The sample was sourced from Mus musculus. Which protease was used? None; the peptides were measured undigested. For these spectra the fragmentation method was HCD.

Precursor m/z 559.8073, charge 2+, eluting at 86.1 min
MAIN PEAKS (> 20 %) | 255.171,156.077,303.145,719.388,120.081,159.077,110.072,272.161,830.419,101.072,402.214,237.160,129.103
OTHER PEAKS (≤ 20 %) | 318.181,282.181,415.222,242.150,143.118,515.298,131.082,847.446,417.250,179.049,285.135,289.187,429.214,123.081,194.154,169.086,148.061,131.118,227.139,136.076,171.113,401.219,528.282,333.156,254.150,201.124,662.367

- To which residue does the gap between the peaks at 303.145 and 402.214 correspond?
  Gap 99.069: valine (V), residue mass 99.068.

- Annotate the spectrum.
  156.077 is y1 +H, 303.145 is y2 +F, 402.214 is y3 +V, 515.298 is y4 +L, 662.367 is y5 +F, 719.388 is y6 +G, 847.446 is y7 +Q, 159.077 is b2 +TG, 272.161 is b3 +L, 285.135 is y2-18, 830.419 is y7-17, 254.150 is b3-18, 131.082 is a2, 143.118 is int(GL-28), 171.113 is int(GL), 242.150 is int(LQ), 318.181 is int(GFL), 333.156 is int(QGF), 417.250 is int(GFLV), 101.072 is immonium Q, 110.072 is immonium H, 120.081 is immonium F

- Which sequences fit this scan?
  1) TGLQGFLVFH [firm, 99%]

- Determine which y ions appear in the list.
  y1, y2, y3, y4, y5, y6 and y7.